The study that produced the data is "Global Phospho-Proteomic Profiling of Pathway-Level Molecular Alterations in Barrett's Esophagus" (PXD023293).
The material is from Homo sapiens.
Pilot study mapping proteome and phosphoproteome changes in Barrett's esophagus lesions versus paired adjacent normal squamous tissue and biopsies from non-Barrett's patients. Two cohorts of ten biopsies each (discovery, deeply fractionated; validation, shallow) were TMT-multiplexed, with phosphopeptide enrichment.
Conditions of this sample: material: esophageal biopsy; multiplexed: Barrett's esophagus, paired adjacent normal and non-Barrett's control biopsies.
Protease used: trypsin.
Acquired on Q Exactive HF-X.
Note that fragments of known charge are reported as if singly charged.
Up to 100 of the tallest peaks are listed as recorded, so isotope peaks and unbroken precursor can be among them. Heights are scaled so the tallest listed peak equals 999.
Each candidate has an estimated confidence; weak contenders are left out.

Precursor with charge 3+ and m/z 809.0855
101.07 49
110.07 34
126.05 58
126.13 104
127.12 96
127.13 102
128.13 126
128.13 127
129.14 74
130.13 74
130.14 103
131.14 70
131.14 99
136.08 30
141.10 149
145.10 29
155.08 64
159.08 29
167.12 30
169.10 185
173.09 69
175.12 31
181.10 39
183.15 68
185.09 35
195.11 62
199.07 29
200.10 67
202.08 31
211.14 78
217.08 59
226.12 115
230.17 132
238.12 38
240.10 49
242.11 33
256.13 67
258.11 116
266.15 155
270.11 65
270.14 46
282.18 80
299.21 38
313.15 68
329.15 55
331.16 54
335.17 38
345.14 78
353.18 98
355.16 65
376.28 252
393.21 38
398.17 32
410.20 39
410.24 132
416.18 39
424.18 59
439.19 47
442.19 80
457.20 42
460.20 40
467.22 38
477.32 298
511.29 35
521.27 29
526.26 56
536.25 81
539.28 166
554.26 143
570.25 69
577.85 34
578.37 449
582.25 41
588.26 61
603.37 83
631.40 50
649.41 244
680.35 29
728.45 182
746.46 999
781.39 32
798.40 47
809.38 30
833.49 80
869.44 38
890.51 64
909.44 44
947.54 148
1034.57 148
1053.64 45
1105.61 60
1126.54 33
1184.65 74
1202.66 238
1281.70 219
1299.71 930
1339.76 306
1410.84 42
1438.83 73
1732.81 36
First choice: ATASEQPLAQEPPASGGSPATTK[+229.1629]
Estimated probability: 99%
Modifications: a TMT 6/10/11-plex tag on K23
Calculated monoisotopic mass: 2424.2335 Da
Explained intensity: 84%
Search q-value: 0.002
Measured neutral mass: 2424.235 Da
Assigned peaks: y1 (376.28); y2 (477.32); y3 (578.37); y4 (649.41); y5 (746.46); y6 (833.49); y7 (890.51); y8 (947.54); y9 (1034.57); y10 (1105.61); y11 (1202.66); y12 (1299.71); b2 (173.09); b4 (331.16); b5 (460.20); b6 (588.26); b8 (798.40); b9 (869.44); b11 (1126.54); y4-H2O (631.40); y5-H2O (728.45); y11-H2O (1184.65); y12-H2O (1281.70); b2-H2O (155.08); b3-H2O (226.12); b4-H2O (313.15); b5-H2O (442.19); b6-H2O (570.25); a2 (145.10); internal PA-CO (141.10); internal AS (159.08); internal PP-CO (167.12); internal PA (169.10); internal PL-CO (183.15); internal SP (185.09); internal PP (195.11); internal SE-H2O (199.07); internal AQ (200.10); internal SGG (202.08); internal PL (211.14); internal SE (217.08); internal PAS-H2O (238.12); internal EQ-H2O (240.10); internal GSP (242.11); internal PAS (256.13); internal EQ (258.11); internal PPA (266.15); internal PAT (270.14); internal PLA (282.18); internal AQE (329.15); internal SEQ (345.14); internal PPAS (353.18); internal EQP (355.16); internal PPASG (410.20); internal QPLA (410.24); internal ASEQ (416.18); internal PASGGS (457.20); internal PPASGG (467.22); internal PLAQE (539.28); imm(Q) (101.07); cleaved tag (230.17); reporter (126.13); reporter (127.12); reporter (127.13); reporter (128.13); reporter (128.13); reporter (129.14); reporter (130.13); reporter (130.14); reporter (131.14); reporter (131.14)